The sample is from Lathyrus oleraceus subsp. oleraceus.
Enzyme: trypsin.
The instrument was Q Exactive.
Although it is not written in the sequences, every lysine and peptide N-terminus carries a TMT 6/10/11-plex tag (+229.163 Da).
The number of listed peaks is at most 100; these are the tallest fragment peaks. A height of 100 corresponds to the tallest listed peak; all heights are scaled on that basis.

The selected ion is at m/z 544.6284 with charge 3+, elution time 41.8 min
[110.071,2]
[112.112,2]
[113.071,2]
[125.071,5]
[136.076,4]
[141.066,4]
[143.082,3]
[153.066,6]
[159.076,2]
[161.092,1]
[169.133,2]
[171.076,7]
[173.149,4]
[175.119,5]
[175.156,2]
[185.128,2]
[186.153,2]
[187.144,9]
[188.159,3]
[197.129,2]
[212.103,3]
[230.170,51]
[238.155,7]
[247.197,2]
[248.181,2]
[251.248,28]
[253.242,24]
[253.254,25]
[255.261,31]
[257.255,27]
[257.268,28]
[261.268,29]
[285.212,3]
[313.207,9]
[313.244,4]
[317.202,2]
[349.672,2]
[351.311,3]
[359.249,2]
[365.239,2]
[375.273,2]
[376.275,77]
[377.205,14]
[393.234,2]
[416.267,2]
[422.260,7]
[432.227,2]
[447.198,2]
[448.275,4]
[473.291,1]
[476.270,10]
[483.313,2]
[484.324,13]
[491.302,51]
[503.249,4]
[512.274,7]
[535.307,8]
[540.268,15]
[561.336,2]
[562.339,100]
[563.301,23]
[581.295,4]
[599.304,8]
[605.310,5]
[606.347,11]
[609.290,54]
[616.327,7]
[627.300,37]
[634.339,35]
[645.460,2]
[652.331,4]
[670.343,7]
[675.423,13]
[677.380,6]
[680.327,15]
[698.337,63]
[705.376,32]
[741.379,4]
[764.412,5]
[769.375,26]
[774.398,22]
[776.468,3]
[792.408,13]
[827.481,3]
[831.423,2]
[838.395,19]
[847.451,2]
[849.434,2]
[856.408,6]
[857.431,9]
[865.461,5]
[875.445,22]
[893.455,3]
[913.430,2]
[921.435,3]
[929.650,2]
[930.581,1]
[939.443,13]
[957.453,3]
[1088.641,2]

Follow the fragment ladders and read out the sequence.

The neutral mass of the precursor (m/z 544.6284, 3+) is 1630.863 Da.

The y series is read from the C-terminus and starts from water plus a proton (19.018):
y1 376.275: +357.257 = K(+229.16)
y2 491.302: +115.027 = D
y3 562.339: +71.037 = A
y4 675.423: +113.084 = L/I
y5 776.468: +101.045 = T
Remainder from the last y ion to MH+: 855.40 = a gap of unknown composition

b ladder (N-terminus first), start = proton (1.007):
b1 377.205: +376.198 = M(+15.99) with the terminal +229.16
b2 540.268: +163.063 = Y
b3 627.300: +87.032 = S
b4 698.337: +71.037 = A
b5 769.375: +71.038 = A
b6 856.408: +87.033 = S
b7 957.453: +101.045 = T

The matched peptide reads M[+15.9949]YSAASTIADK and has a calculated mass of 1630.864 Da. Caveat: nothing in these steps tells L from I.

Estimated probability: 99%
Fragment matches: y1 (376.275), y2 (491.302), y3 (562.339), y4 (675.423), y5 (776.468), b1 (377.205), b2 (540.268), b3 (627.300), b4 (698.337), b5 (769.375), b6 (856.408), b7 (957.453), y1-NH3 (359.249), y2-H2O (473.291), b2-CH4SO (476.270), b3-CH4SO (563.301), b3-H2O (609.290), b4-CH4SO (634.339), b4-H2O (680.327), b5-CH4SO (705.376), b6-CH4SO (792.408), b6-H2O (838.395), b7-CH4SO (893.455), b7-H2O (939.443), a2 (512.274), a3 (599.304), a4 (670.343), a5 (741.379), int. SA-H2O (141.066), int. AA (143.082), int. SA (159.076), int. IA (185.128), imm. Y (136.076), cleaved tag (230.170)